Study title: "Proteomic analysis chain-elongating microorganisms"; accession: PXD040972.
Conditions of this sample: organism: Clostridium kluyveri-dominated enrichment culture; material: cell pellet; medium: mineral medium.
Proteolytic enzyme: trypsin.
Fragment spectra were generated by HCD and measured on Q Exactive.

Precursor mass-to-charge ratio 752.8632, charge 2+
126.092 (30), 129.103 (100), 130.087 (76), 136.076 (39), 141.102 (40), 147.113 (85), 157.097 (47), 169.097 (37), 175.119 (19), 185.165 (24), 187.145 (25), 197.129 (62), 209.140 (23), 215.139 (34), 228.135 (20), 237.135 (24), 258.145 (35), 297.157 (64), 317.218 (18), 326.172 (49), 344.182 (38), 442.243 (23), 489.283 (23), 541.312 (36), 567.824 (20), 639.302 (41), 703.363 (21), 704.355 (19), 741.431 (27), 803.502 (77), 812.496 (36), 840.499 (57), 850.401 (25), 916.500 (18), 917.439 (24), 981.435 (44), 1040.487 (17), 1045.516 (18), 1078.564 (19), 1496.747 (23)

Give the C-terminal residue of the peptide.
The residue is lysine (K).

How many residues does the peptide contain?
Its length is 15 residues.

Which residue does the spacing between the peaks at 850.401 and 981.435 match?
The two peaks differ by 131.034; this matches methionine (M), residue mass 131.040.

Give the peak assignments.
129.10,a2
147.11,y1
130.09,y1-NH3
297.16,int(PAQ)
157.10,b2
981.44,y9
639.30,y12^2+
850.40,y8
917.44,y9-CH4SO
703.36,y7
228.14,b3
317.22,y3

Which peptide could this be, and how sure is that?
1. VGAPAQMM[+15.9949]AADEAVK (0.95)